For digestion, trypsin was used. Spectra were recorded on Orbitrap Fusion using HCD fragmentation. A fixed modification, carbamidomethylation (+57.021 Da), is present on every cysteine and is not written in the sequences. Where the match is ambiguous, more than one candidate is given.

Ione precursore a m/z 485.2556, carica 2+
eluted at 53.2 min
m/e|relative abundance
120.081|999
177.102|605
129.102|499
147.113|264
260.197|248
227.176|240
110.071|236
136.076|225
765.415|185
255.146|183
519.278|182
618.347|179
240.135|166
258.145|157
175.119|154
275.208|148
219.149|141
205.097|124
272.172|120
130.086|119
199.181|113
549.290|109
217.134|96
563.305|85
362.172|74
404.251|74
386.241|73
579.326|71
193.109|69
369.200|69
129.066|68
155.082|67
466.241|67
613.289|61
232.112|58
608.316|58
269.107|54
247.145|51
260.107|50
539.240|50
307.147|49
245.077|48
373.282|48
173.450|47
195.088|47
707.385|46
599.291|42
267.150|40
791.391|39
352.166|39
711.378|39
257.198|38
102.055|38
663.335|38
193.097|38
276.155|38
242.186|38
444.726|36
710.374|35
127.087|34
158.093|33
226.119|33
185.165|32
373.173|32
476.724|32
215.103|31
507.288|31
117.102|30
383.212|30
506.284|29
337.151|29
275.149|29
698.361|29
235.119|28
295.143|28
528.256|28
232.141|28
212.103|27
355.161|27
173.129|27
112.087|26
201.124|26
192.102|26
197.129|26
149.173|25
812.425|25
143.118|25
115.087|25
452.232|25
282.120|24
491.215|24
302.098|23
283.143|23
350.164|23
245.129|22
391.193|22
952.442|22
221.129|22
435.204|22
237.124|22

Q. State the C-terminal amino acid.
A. Lysine, K.

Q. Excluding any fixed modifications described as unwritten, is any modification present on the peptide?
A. No, none.

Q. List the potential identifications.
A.
- GFFVDEKK (firm)

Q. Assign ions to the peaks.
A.
| m/z | ion |
|---|---|
| 147.113 | y1 |
| 275.208 | y2 |
| 404.251 | y3 |
| 519.278 | y4 |
| 618.347 | y5 |
| 765.415 | y6 |
| 383.212 | y6^2 |
| 205.097 | b2 |
| 352.166 | b3 |
| 129.102 | y1-H2O |
| 130.086 | y1-NH3 |
| 257.198 | y2-H2O |
| 386.241 | y3-H2O |
| 177.102 | a2 |
| 355.161 | internal DEK-H2O |
| 362.172 | internal FVD |
| 373.173 | internal DEK |
| 491.215 | internal FVDE |
| 102.055 | immonium E |
| 120.081 | immonium F |
Probably mixed in: VCVVADDVAHESR [z=3] - y1 175.119, b2 260.107, y3 391.193, y4 528.256, y5 599.291, y6 698.361